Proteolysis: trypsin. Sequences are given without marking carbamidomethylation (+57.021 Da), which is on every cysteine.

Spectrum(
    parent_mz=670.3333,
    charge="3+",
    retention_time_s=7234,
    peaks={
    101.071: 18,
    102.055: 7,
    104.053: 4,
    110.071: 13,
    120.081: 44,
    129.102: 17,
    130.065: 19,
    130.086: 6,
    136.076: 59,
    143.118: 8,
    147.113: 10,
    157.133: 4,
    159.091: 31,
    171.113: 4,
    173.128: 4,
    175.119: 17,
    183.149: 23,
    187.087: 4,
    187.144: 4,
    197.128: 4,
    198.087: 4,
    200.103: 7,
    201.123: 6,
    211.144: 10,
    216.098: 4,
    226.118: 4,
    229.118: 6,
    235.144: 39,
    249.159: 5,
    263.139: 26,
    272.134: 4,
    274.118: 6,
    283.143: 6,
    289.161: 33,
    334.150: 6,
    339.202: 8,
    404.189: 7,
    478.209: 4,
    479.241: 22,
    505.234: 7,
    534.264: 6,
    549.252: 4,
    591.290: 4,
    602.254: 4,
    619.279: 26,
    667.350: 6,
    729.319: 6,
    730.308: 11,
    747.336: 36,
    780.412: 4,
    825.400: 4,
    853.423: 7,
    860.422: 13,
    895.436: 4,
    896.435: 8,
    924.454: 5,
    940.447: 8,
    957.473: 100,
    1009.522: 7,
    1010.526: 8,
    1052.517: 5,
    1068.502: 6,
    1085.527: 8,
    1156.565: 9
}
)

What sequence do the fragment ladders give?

The neutral mass calculated from the precursor m/z 670.3333 and charge 3+ is 2007.978 Da.

y fragments, read from the C-terminus, starting with one water and one proton (19.018):
y1 175.119: +156.101 = R
y2 289.161: +114.042 = N
y3 404.189: +115.028 = D
y4 505.234: +101.045 = T
y5 619.279: +114.045 = N
y6 747.336: +128.057 = Q
y7 860.422: +113.086 = L/I
y8 957.473: +97.051 = P
y9 1085.527: +128.054 = Q
y10 1156.565: +71.038 = A
Between the last y ion and the whole peptide (MH+): 852.42 = an open gap

From a start of one proton (1.007), the b ions read from the N-terminal end:
b2 263.139: +262.132 = a gap, perhaps V + Y
b ion 667.350: +404.211 = an open gap
b ion 853.423: +186.073 = W
b ion 924.454: +71.031 = A
b ion 1052.517: +128.063 = Q

Putting the steps together: [262.132][404.211]WAQPLQNTDNR. This is not a full sequence. Leu and Ile weigh the same, so both are written L.

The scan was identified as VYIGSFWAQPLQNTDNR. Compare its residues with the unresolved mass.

- VY: calculated 262.132, observed 262.132
- IGSF: calculated 404.206, observed 404.211
Peptide mass: 2007.980 Da (calculated).

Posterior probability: 0.99
Ions assigned: 101.071 [Q immonium], 120.081 [F immonium], 136.076 [Y immonium], 143.118 [internal IG-28], 159.091 [W immonium], 171.113 [internal IG], 175.119 [y1], 183.149 [internal PL-28], 198.087 [internal NT-18], 200.103 [internal AQ], 211.144 [internal PL], 216.098 [internal NT], 226.118 [internal QP], 235.144 [a2], 263.139 [b2], 272.134 [y2-17], 289.161 [y2], 339.202 [internal QPL], 404.189 [y3], 478.209 [internal GSFW], 479.241 [y8(2+)], 505.234 [y4], 534.264 [y9-18(2+)], 602.254 [y5-17], 619.279 [y5], 667.350 [b6], 729.319 [y6-18], 730.308 [y6-17], 747.336 [y6], 853.423 [b7], 860.422 [y7], 924.454 [b8], 940.447 [y8-17], 957.473 [y8], 1052.517 [b9], 1068.502 [y9-17], 1085.527 [y9], 1156.565 [y10]